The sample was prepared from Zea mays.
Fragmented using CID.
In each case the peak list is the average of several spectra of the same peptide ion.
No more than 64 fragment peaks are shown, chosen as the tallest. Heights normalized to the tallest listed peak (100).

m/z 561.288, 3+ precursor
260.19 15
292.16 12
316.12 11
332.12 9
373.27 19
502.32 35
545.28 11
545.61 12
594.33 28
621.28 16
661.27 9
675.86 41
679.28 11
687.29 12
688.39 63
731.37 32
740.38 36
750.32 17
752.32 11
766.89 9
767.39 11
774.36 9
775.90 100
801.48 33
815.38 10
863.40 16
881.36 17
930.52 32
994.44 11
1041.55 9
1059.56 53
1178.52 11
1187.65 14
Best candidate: MAEYKEELWELLK (99%)
Modifications: none | Molecular formula: C78H120N16O23S | Calculated monoisotopic mass: 1680.8433 Da
Fragment matches:
  260.19 y2
  292.16 int(YK)
  316.12 int(WE)
  332.12 b3
  373.27 y3
  502.32 y4
  594.33 y9(2+)
  675.86 y10(2+)
  688.39 y5
  731.37 y11-18(2+)
  740.38 y11(2+)
  752.32 b6
  766.89 y12-18(2+)
  767.39 y12-17(2+)
  775.90 y12(2+)
  801.48 y6
  881.36 b7
  930.52 y7
  994.44 b8
  1041.55 y8-18
  1059.56 y8
  1187.65 y9